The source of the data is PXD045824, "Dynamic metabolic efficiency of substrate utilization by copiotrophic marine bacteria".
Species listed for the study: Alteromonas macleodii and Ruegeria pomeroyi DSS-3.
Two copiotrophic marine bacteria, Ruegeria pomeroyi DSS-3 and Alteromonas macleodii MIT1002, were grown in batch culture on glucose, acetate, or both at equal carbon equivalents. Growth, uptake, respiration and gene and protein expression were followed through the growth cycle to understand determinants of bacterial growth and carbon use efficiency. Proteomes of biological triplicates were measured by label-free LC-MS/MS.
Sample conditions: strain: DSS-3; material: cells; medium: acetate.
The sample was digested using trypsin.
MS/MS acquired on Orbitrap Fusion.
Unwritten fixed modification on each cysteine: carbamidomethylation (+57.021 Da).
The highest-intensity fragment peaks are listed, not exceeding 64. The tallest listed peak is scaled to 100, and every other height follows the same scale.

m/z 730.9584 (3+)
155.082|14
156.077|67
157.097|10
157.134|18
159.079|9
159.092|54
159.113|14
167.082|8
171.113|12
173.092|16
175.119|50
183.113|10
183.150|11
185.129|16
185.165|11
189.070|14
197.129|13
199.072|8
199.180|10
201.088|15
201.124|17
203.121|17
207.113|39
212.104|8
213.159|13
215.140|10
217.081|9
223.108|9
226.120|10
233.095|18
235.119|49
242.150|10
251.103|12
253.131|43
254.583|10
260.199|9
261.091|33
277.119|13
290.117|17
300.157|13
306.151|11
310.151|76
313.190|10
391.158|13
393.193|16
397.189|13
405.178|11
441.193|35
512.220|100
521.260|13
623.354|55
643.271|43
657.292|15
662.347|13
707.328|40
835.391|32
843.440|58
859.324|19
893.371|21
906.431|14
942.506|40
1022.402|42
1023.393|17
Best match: MESPPMADYFESYMAMGPH, probability 99%
PTMs: none
Elemental formula: C96H135N21O30S4
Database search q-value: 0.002
Protein's organism: Ruegeria pomeroyi
Observed mass: 2189.853 Da
Specificity: one end was not made by the enzyme
Annotated peaks: y1 +H 156.077 | y2 +P 253.131 | y3 +G 310.151 | y4 +M 441.193 | y6 +MA 643.271 | y8 +SY 893.371 | b2 +ME 261.091 | b8 859.324 | b9 +Y 1022.402 | y2-H2O 235.119 | a2 233.095 | PPMA internal 397.189 | PPMAD internal 512.220